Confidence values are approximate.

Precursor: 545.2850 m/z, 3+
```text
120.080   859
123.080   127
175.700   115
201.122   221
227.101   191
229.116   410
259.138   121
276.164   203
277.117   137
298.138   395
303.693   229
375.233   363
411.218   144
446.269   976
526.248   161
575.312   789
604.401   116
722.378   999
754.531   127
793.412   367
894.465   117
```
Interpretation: LDPEALTTAFEAVTR
Estimated probability: 0.99
Not ruled out: nothing close
PTMs: none
Chemical formula: C72H116N18O25
Explained intensity: 90%
Backbone bonds with an ion: 9 of 14
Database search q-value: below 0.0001
Protein: Phthiocerol/phthiodiolone dimycocerosyl transferase (RAM_03305, A0A9R0NR74)
Protein positions: 34-48
Annotation: 120.08 -> imm. F | 201.12 -> a2 | 227.10 -> internal PE | 229.12 -> b2 | 259.14 -> y2-NH3 | 276.16 -> y2 | 277.12 -> internal FE | 298.14 -> internal PEA | 375.23 -> y3 | 411.22 -> internal PEAL | 446.27 -> y4 | 526.25 -> b5 | 575.31 -> y5 | 722.38 -> y6 | 793.41 -> y7 | 894.47 -> y8

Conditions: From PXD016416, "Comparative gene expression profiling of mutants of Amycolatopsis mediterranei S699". The origin of the sample is Amycolatopsis mediterranei S699. Cells lysed in SDS/DTT buffer with heat-freeze cycles and bead beating, acetone/TCA precipitation, trypsin digestion (in-solution or in-gel), nanoLC C18 reversed-phase with data-dependent MS/MS on an Orbitrap. Sample details: material: cells. The protease used was trypsin. Spectra from Q Exactive.